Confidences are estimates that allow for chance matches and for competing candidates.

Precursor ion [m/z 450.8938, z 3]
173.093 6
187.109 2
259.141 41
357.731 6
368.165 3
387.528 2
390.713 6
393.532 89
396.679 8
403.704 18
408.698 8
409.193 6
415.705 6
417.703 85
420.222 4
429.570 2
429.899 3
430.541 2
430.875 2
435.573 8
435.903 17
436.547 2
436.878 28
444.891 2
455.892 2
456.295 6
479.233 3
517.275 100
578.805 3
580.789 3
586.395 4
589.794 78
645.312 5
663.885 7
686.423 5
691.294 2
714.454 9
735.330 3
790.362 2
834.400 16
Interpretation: ATPSENLVPSSAR with a sodium ion in place of a proton (+21.982 Da); the site is not settled (0.40)
Annotated peaks: 420.222 [y4+], 517.275 [y5+], 259.141 [y5++], 589.794 [y11++], 393.532 [y11+++], 173.093 [b2+], 735.330 [b7+], 834.400 [b8+], 580.789 [y11-H2O++], 444.891 [precursor-H2O+++]

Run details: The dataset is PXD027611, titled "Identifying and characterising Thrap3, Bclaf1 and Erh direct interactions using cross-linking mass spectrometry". The sample originates from Mus musculus. Experimental condition: strain: mouse embryonic stem cells; material: nuclear extract; treatment: DSSO cross-linking; extract: anti-ARID1A immunoprecipitation, high-pH reversed-phase fractionated. For digestion, trypsin was used. Peptides were fragmented with CID and the spectra were recorded on Orbitrap Fusion Lumos.